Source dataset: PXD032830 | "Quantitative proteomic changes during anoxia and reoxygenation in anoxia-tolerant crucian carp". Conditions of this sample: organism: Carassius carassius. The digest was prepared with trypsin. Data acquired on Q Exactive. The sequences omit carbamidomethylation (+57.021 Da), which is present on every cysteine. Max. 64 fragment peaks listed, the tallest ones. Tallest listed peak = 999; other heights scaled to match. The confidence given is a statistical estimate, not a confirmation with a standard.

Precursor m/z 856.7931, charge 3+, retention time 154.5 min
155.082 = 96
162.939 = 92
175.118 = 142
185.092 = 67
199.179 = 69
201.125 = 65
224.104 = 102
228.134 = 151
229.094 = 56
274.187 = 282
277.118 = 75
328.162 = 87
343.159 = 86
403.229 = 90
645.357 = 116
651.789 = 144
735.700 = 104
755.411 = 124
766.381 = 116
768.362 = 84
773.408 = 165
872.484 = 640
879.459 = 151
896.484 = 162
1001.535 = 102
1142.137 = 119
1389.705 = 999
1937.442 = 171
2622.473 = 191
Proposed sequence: INNVIDNLIVAPGSFEVQIEEVR
P(correct): 90%
Modifications: none | Measured neutral mass: 2567.357 Da | Order not shown by the fragments: I1-N2, N3-L8, I9-A11, P12-F15, I19-E20
Matched peaks:
155.082 = 96 PG internal
162.939 = 92 ?
175.118 = 142 y1
185.092 = 67 ?
199.179 = 69 ?
201.125 = 65 ?
224.104 = 102 ?
228.134 = 151 b2
229.094 = 56 NN internal
274.187 = 282 y2
277.118 = 75 FE internal
328.162 = 87 NNV internal
343.159 = 86 IDN internal
403.229 = 90 y3
645.357 = 116 y5
651.789 = 144 ?
735.700 = 104 ?
755.411 = 124 y6-H2O
766.381 = 116 b7-NH3
768.362 = 84 ?
773.408 = 165 y6
872.484 = 640 y7
879.459 = 151 b8-NH3
896.484 = 162 b8
1001.535 = 102 y8
1142.137 = 119 ?
1389.705 = 999 y12
1937.442 = 171 ?
2622.473 = 191 ?